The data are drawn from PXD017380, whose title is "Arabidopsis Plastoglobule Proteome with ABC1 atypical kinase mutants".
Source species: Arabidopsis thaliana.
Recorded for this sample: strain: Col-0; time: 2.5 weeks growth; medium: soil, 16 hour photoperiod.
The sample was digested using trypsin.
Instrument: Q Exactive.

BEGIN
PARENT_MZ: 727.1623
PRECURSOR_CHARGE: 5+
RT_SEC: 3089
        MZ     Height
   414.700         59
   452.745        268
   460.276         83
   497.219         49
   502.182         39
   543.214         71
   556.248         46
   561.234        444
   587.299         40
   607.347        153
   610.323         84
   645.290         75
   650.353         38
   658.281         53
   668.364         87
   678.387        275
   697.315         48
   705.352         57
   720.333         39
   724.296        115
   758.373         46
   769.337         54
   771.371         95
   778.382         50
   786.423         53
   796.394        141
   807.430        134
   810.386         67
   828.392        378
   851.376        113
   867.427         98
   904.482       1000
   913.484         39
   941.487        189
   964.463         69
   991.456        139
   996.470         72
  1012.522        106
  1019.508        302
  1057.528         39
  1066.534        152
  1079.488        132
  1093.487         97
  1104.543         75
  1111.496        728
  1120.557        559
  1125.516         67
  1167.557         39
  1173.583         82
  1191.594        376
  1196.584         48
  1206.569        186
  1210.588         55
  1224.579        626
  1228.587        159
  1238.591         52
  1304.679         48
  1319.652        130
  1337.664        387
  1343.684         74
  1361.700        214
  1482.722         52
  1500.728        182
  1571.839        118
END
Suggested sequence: VAGDGPLGEAEDLLYPGGSFDPLGLATDPEAFAELK, 0.99
Mods: none | Molecular formula: C164H247N37O56 | Precursor error: +3.7 ppm | Share of listed intensity explained: 74% | Cleavages seen: 19 of 35 | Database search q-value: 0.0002 | Order taken from the database: V1-L7, G8-E9, P16-D21, P22-L23, A33-K36
Assignments: y4+ (460.28), y5+ (607.35), y6+ (678.39), y7+ (807.43), y8+ (904.48), y8++ (452.75), y9+ (1019.51), y10+ (1120.56), y11+ (1191.59), y12+ (1304.68), y13+ (1361.70), y15+ (1571.84), y15++ (786.42), y21++ (1066.53), b7+ (610.32), b9+ (796.39), b10+ (867.43), b11+ (996.47), b12+ (1111.50), b13+ (1224.58), b14+ (1337.66), b15+ (1500.73), y11-H2O+ (1173.58), y11-H2O++ (587.30), y13-H2O+ (1343.68), y21-H2O++ (1057.53), b9-H2O+ (778.38), b12-H2O+ (1093.49), b13-H2O+ (1206.57), b14-H2O+ (1319.65), b15-H2O+ (1482.72), a13+ (1196.58), int PGGSFD (561.23), int PEAFAE (645.29)